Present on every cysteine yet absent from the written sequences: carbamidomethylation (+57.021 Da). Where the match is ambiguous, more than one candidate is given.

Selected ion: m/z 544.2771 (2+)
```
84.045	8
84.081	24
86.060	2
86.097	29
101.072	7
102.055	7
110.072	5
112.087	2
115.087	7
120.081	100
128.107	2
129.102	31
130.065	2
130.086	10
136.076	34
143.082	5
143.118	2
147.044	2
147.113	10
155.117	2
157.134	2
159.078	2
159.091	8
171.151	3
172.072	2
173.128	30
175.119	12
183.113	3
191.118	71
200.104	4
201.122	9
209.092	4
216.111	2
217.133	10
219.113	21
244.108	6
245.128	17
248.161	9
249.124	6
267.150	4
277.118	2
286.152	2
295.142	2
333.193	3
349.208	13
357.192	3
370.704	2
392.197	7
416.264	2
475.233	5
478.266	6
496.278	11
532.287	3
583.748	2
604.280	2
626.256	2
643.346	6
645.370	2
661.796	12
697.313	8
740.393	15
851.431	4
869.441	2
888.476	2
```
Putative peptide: AFEPFFTTK
Probability correct: 99%
Mods: none
Chemical formula: C54H74N10O14
Calculated mass: 1086.5386 Da
Error: +1.0 ppm
Share of listed intensity explained: 63%
Fragment annotation: 120.08 imm. F | 191.12 a2 | 129.10 y1-H2O | 84.08 imm. K-NH3 | 219.11 b2 | 245.13 internal-PF | 740.39 y6 | 349.21 y3 | 496.28 y4 | 217.13 internal-PF-CO | 130.09 y1-NH3 | 147.11 y1 | 248.16 y2 | 84.05 imm. E-H2O | 392.20 internal-PFF | 102.06 imm. E | 478.27 y4-H2O | 249.12 internal-FT | 643.35 y5 | 851.43 y7-H2O | 267.15 internal-FF-CO | 277.12 internal-FE | 370.70 y6^2 | 295.14 internal-FF | 869.44 y7

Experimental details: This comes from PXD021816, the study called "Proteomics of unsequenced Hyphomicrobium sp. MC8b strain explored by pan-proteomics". Taxon: Hyphomicrobium sp. MC8b. Conditions of this sample: strain: MC8b; material: cells; medium: mineral minimal medium; time: exponential phase; genome: PRJEB40967. Digestion: trypsin. The instrument used was Q Exactive HF.